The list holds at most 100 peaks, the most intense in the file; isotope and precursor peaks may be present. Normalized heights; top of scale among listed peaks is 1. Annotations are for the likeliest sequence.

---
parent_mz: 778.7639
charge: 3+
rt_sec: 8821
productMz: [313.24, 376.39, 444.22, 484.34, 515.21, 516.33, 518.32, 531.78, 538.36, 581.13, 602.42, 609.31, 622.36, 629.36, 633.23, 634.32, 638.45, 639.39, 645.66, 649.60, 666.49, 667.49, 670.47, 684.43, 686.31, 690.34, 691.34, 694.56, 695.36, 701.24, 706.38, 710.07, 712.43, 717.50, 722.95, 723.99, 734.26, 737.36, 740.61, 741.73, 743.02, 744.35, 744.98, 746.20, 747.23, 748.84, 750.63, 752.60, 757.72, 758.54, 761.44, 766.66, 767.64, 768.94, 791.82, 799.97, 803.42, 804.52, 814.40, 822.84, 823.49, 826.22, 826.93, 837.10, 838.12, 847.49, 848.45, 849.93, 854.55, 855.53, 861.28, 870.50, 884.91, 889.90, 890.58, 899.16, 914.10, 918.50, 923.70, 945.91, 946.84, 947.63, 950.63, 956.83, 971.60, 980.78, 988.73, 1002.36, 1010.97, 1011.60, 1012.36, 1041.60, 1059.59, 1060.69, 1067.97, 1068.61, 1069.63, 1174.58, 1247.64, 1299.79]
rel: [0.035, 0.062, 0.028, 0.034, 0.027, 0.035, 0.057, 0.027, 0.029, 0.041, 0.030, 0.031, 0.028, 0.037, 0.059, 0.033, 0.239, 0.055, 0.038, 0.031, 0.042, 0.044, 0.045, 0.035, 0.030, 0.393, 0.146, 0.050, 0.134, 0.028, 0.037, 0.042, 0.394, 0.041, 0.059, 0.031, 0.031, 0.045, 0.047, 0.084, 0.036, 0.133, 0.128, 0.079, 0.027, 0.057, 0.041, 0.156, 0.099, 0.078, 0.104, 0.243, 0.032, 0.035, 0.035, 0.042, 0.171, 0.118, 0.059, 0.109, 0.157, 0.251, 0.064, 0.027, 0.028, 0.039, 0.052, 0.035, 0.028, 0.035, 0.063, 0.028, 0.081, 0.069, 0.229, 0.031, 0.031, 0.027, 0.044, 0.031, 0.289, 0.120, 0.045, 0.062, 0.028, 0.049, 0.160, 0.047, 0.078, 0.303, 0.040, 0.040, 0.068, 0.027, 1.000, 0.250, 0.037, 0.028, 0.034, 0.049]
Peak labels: 1067.97 y16²⁺; 712.43 y16³⁺; 690.34 y6; 946.84 y14²⁺; 826.22 y12²⁺; 766.66 b11²⁺; 638.45 y9²⁺; 803.42 y7; 823.49 b12²⁺; 691.34 y6 iso1; 695.36 y10²⁺; 744.35 y11²⁺; 757.72 b11-H2O²⁺; 1059.59 b9; 633.23 y5; 518.32 y4; 847.49 b7; 684.43 b6; 1174.58 b10; 1060.69 b9 iso1
Best candidate: TVLELQYVLDK[+229.1629]LGDDEVR 99%
Formula: C101[13C]4H173N24[15N]O34; Calculated monoisotopic mass: 2333.2681 Da; Share of listed intensity explained: 46%; Backbone bonds with an ion: 11 of 17; Protein's organism: Homo sapiens

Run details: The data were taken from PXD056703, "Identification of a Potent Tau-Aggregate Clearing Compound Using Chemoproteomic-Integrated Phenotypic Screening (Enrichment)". The analysed material came from Homo sapiens. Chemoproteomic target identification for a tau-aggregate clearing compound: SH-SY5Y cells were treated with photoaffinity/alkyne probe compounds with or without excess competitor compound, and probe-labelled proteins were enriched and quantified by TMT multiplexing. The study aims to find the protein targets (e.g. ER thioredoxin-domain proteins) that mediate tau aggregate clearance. Conditions of this sample: strain: SH-SY5Y; material: cell lysate; extract: streptavidin enrichment of probe-labelled proteins. Peptides were generated by digestion with trypsin. MS instrument: Orbitrap Fusion Lumos | fragmentation: CID. Fragment tolerance: 0.5 m/z.